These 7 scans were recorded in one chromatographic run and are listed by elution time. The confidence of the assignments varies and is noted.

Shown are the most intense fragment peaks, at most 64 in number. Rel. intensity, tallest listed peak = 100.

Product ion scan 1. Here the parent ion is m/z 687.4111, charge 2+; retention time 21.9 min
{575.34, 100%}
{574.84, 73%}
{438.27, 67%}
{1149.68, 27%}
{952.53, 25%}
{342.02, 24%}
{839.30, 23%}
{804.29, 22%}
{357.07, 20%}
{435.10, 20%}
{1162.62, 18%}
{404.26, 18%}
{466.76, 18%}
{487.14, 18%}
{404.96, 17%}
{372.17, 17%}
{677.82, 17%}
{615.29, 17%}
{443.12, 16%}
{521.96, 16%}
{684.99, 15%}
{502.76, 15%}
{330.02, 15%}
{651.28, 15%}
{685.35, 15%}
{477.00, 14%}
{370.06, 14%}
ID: unidentified

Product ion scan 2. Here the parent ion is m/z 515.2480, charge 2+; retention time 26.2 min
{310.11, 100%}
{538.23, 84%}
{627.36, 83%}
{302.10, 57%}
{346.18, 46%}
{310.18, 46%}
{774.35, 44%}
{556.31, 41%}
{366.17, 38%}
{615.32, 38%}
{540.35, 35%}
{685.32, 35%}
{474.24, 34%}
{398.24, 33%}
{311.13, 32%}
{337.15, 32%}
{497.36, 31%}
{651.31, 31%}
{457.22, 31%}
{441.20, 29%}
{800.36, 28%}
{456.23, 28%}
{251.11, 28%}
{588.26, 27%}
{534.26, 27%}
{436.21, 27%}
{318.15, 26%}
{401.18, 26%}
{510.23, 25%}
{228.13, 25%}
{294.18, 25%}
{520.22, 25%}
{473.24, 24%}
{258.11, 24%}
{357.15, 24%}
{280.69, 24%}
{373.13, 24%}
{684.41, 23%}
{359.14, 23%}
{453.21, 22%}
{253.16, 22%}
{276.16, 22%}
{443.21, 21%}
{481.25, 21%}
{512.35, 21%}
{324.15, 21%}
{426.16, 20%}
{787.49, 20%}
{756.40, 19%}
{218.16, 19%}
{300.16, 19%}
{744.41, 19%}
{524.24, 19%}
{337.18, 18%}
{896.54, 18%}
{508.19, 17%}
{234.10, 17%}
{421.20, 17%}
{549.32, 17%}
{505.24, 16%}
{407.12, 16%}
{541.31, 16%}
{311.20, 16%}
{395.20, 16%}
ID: no confident match

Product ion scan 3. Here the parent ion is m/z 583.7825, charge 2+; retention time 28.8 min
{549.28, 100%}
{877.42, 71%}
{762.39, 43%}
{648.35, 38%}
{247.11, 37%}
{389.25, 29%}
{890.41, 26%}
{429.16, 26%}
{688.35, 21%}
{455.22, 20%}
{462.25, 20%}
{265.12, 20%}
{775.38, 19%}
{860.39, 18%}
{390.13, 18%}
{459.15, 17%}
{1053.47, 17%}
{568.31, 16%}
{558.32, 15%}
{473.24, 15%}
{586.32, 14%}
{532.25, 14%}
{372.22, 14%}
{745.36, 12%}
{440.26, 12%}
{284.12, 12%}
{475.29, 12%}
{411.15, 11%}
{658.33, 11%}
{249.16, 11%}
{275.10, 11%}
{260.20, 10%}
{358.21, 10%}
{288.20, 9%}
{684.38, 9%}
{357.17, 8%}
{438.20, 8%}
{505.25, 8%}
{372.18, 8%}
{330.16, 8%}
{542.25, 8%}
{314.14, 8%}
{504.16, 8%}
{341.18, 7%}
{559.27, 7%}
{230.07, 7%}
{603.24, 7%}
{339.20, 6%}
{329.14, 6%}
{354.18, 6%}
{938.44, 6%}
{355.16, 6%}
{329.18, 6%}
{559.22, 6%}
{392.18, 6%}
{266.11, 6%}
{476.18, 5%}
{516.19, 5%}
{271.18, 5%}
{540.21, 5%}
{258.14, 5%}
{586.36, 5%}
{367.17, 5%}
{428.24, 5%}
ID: IYDSPESDLK [0.90]
Monoisotopic mass: 1165.5503 Da; Order not fixed by the main ion series: P5-E6, S7-D8, L9-K10
Fragment assignments: a2 = 249.16, y2 = 260.20, b3 = 392.18, y4 = 462.25, y6 = 688.35, y7 = 775.38, y8 = 890.41, y9 = 1053.47

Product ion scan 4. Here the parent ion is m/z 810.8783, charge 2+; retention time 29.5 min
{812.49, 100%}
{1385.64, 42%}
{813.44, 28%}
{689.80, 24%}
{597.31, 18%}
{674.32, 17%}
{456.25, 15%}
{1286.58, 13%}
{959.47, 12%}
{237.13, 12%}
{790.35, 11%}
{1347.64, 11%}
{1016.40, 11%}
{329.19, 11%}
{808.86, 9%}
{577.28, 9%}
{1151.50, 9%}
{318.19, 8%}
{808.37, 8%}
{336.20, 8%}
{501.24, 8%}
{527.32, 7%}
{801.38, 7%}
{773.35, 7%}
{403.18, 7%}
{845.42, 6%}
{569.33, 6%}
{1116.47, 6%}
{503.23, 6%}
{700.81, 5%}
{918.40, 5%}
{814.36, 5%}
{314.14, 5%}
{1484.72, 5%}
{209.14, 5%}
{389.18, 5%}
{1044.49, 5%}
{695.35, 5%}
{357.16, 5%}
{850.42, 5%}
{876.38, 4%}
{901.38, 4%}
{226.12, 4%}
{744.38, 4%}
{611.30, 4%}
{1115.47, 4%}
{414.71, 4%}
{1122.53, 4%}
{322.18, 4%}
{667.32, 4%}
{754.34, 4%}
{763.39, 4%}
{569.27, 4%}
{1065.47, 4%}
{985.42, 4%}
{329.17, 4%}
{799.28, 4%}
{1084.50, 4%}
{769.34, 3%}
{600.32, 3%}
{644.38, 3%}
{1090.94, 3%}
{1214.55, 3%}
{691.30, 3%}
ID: SGQPQYNTFPGNPGR at M+1 [0.80]
Fragment assignments: y3 = 329.19, y8-NH3++ = 414.71, y6 = 597.31, y12++ = 674.32, y7 = 744.38, parent-H2O++ = 801.38, y8 = 845.42, b8 = 876.38, y9 = 959.47, y10 = 1122.53, y12 = 1347.64
Likely also present: HVVSDSFSSVTEEAK, 2+, precursor 811.39. Ions: b2 = 237.13, b3 = 336.20, y5 = 577.28, y7 = 763.39, y12 = 1286.58, y13 = 1385.64

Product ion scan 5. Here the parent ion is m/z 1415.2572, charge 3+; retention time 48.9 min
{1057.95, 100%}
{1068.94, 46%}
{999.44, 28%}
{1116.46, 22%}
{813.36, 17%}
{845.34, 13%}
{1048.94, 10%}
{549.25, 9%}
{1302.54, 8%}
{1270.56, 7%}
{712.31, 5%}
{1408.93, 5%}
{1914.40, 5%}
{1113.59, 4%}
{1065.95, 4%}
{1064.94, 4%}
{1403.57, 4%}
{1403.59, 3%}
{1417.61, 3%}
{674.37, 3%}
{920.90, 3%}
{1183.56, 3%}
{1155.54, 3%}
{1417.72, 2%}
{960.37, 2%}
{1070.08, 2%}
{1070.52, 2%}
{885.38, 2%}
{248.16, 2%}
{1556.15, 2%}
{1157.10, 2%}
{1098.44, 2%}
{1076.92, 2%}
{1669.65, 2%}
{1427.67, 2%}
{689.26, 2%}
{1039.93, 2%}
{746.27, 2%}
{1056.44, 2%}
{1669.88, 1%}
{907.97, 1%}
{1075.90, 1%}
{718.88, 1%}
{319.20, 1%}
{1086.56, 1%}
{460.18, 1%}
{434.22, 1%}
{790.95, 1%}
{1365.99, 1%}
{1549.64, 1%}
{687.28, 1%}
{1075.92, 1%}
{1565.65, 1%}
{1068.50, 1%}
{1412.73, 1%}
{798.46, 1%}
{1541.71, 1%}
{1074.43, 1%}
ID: no reliable match

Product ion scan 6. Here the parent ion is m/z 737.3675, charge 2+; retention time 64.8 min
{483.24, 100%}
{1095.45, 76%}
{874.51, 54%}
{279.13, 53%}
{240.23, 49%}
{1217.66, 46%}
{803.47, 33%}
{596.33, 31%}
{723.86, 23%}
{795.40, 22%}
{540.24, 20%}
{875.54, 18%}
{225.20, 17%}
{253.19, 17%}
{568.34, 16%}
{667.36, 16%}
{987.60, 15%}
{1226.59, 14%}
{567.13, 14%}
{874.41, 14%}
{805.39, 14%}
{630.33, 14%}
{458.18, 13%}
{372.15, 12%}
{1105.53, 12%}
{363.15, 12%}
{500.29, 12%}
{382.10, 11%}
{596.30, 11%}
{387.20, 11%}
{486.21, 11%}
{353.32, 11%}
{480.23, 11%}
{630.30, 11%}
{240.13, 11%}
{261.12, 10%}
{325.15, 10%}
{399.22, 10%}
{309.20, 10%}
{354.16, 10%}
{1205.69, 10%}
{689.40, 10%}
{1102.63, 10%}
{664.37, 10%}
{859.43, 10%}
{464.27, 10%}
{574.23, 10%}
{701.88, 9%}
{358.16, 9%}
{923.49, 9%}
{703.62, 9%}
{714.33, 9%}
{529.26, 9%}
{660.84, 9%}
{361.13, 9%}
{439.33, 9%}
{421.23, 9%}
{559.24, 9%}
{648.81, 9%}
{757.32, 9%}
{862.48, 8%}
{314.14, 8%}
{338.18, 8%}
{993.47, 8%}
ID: none found

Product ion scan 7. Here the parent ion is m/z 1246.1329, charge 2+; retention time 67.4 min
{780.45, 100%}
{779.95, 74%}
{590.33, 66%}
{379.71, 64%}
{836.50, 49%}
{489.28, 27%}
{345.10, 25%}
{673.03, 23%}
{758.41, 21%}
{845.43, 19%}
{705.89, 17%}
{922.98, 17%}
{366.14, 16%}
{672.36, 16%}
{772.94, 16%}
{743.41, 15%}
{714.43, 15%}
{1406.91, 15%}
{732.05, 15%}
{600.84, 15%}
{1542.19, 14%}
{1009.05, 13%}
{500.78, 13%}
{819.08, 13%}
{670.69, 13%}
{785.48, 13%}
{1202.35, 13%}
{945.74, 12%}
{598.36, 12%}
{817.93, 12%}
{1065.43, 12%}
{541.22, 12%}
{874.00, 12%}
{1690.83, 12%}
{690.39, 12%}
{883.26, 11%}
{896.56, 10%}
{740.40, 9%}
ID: not identified

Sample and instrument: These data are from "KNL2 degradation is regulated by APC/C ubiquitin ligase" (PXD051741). The sample material stems from Arabidopsis thaliana. The study asks how the kinetochore protein KNL2 is degraded in Arabidopsis and tests the role of the APC/C ubiquitin ligase. Tagged KNL2 was affinity-purified from Arabidopsis suspension cells, and the co-purified proteins were identified by gel-based LC-MS/MS to find interaction partners, including ubiquitin-pathway proteins. Sample details: extract: IgG bead affinity purification, in-gel tryptic digest. The proteins underwent trypsin digestion. Spectra were acquired on maXis.